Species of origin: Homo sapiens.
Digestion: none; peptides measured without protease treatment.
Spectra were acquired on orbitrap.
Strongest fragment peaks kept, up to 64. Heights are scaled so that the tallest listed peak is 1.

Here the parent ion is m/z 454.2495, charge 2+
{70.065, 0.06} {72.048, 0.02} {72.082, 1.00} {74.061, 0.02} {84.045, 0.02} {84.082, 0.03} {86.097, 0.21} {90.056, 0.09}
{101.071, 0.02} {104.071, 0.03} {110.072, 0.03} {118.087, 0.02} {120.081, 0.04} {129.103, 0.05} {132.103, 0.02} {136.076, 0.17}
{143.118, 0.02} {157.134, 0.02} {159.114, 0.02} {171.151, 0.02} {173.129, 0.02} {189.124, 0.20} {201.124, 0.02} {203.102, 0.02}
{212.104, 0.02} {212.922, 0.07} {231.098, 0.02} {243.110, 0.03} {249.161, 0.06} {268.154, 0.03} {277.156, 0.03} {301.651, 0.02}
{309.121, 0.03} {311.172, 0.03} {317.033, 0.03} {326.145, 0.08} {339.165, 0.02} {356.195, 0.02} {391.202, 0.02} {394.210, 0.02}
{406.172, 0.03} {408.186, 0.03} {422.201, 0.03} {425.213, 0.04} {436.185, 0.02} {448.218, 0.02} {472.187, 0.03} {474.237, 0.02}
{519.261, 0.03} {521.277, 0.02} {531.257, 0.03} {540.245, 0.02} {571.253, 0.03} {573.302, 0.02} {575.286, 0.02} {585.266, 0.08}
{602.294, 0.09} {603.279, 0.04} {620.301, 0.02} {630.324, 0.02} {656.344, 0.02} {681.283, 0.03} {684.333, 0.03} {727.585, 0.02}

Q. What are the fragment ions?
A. 90.056 y1 +A | 189.124 y2 +V | 277.156 b2 +YL | 391.202 b3 +N | 448.218 b4 +G | 519.261 b5 +A | 620.301 b6 +T | 602.294 b6-H2O | 603.279 b6-NH3 | 249.161 a2 | 173.129 TV-CO internal | 201.124 TV internal | 243.110 NGA internal | 356.195 LNGA internal | 72.082 imm V | 74.061 imm T | 86.097 imm L/I | 136.076 imm Y

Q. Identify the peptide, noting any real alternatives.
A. YLNGATVVA [99%]

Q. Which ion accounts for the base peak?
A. mz=72.082; ion=imm V; description=the immonium ion of valine

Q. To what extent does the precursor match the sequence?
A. The m/z calculates to 454.2478, so the error is +3.7 ppm.